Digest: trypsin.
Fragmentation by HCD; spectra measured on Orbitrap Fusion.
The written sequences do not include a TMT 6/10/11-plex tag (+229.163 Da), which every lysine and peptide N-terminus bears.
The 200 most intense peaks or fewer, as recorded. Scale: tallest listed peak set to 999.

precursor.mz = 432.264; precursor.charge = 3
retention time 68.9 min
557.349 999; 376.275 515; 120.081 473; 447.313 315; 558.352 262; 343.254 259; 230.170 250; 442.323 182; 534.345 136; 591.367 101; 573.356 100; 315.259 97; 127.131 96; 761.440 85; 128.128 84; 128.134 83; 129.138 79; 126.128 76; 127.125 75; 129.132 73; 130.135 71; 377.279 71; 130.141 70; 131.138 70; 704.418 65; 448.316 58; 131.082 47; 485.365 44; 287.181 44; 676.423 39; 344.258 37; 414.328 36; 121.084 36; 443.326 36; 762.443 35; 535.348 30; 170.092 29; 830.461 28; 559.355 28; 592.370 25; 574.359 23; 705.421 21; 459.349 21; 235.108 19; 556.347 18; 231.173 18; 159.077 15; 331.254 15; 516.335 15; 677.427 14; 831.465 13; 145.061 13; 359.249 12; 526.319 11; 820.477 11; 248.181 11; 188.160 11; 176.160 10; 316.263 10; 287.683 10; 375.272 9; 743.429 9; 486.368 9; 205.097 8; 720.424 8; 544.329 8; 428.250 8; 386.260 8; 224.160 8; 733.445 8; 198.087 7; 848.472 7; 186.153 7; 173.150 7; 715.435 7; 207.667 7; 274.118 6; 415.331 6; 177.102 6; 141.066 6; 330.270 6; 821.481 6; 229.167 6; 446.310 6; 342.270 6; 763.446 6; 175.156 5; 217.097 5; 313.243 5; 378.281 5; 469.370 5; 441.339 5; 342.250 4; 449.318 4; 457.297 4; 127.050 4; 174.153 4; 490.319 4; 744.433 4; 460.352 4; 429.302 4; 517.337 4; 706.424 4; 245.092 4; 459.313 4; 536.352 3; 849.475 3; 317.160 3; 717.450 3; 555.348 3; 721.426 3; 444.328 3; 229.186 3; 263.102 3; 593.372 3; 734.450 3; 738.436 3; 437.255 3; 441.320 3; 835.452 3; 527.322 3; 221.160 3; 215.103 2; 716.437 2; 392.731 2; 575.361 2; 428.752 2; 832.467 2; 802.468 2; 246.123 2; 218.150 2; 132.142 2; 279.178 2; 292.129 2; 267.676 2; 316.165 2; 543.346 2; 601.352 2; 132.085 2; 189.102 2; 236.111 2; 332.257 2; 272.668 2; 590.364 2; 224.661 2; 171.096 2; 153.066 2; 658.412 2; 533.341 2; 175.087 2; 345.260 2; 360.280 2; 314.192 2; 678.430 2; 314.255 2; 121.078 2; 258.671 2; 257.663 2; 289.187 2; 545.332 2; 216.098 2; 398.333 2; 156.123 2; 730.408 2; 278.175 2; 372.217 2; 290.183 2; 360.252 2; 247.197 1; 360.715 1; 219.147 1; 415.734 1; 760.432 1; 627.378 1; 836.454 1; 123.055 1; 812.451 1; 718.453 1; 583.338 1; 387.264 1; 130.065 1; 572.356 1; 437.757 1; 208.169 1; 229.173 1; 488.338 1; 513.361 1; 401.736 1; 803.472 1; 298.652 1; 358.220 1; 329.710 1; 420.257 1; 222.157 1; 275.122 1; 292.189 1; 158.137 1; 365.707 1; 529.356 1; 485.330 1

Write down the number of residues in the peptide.
Its length is 8 residues.

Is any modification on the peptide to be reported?
None to report.

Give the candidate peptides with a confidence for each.
LVDFGSAK
Certainty: 0.99

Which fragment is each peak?
imm(F) at 120.08; imm(F) M+1 at 121.08; reporter at 126.13; int. GS-H2O at 127.05; reporter at 127.13; reporter at 127.13; reporter at 128.13; reporter at 128.13; reporter at 129.13; reporter at 129.14; reporter at 130.14; reporter at 130.14; int. SA-CO at 131.08; reporter at 131.14; int. SA-CO M+1 at 132.09; reporter M+1 at 132.14; int. SA-H2O at 141.07; int. GS at 145.06; int. SA at 159.08; int. FG-CO at 177.10; int. GSA-H2O at 198.09; int. FG at 205.10; int. VD at 215.10; int. GSA at 216.10; y2²⁺ at 224.16; y2²⁺ M+1 at 224.66; whole tag at 230.17; whole tag M+1 at 231.17; int. DF-CO at 235.11; int. DF-CO M+1 at 236.11; y3-H2O²⁺ at 258.67; int. DF at 263.10; y3²⁺ at 267.68; int. FGS-H2O at 274.12; int. FGS-H2O M+1 at 275.12; y4-H2O²⁺ at 287.18; y4-H2O²⁺ M+1 at 287.68; int. FGS at 292.13; a1 at 315.26; a1 M+1 at 316.26; b1 at 343.25; b1 M+1 at 344.26; b1 M+2 at 345.26; y1-NH3 at 359.25; y1-NH3 M+1 at 360.25; y5-H2O²⁺ at 360.72; y1 at 376.28; y1 M+1 at 377.28; y1 M+2 at 378.28; a2 at 414.33; a2 M+1 at 415.33; y2-H2O at 429.30; b2 at 442.32; b2 M+1 at 443.33; b2 M+2 at 444.33; y2 at 447.31; y2 M+1 at 448.32; y2 M+2 at 449.32; y3-H2O at 516.34; y3-H2O M+1 at 517.34; a3 at 529.36; y3 at 534.35; y3 M+1 at 535.35; y3 M+2 at 536.35; b3 at 557.35; b3 M+1 at 558.35; b3 M+2 at 559.36; y4-H2O at 573.36; y4-H2O M+1 at 574.36; y4-H2O M+2 at 575.36; y4 at 591.37; y4 M+1 at 592.37; y4 M+2 at 593.37; a4 at 676.42; a4 M+1 at 677.43; a4 M+2 at 678.43; b4 at 704.42; b4 M+1 at 705.42; b4 M+2 at 706.42; y5-H2O at 720.42; y5-H2O M+1 at 721.43; a5 at 733.45; a5 M+1 at 734.45; y5 at 738.44; b5-H2O at 743.43; b5-H2O M+1 at 744.43; b5 at 761.44; b5 M+1 at 762.44; b5 M+2 at 763.45; a6 at 820.48; a6 M+1 at 821.48; b6-H2O at 830.46; b6-H2O M+1 at 831.47; b6-H2O M+2 at 832.47; y6-H2O at 835.45; y6-H2O M+1 at 836.45; b6 at 848.47; b6 M+1 at 849.48

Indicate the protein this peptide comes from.
Protein Obscurin (Obsc, A8DYP0), residues 4036 to 4043.

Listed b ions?
b1, b2, b3, b4, b5 and b6.

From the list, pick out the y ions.
y1, y2, y3, y4 and y5.

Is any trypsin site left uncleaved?
None present.